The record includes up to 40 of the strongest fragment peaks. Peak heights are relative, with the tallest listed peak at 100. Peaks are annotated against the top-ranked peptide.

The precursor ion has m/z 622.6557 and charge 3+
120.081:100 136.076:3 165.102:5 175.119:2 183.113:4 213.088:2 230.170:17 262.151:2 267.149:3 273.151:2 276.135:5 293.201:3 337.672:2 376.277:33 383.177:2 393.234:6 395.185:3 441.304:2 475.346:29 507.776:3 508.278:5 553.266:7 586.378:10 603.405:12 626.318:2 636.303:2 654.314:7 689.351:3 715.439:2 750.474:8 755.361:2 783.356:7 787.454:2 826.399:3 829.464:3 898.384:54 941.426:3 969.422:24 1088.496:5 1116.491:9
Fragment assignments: 120.081 = immonium F, 136.076 = immonium Y, 230.170 = tag ion, 276.135 = internal FQ, 376.277 = y1, 393.234 = b1, 475.346 = y2, 553.266 = b2, 586.378 = y3-NH3, 603.405 = y3, 626.318 = a3, 636.303 = b3-H2O, 654.314 = b3, 750.474 = y4, 755.361 = a4, 783.356 = b4, 898.384 = b5, 941.426 = a6, 969.422 = b6, 1088.496 = a7, 1116.491 = b7
Rank 1: (tmt)-YC(cam)TEDAFFQVK(tmt)
Conf.: very high
Modified residues: a TMT 6/10/11-plex tag on the N-terminus, carbamidomethylation on C2 and a TMT 6/10/11-plex tag on K11
Calculated mass: 1864.9435 Da
Precursor error: +0.9 ppm
Cleavages seen: 10 of 10
Measured neutral mass: 1864.945 Da

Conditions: Taxonomy: Drosophila melanogaster. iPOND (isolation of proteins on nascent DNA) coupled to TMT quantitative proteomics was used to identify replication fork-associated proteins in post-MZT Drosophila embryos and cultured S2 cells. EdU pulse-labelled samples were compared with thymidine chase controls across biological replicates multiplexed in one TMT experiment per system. Conditions of this sample: extract: iPOND streptavidin pull-down of EdU-labelled nascent chromatin; multiplexed conditions: EdU pulse and thymidine chase replicates. Digestion of the proteins employed trypsin. Fragmentation type: HCD.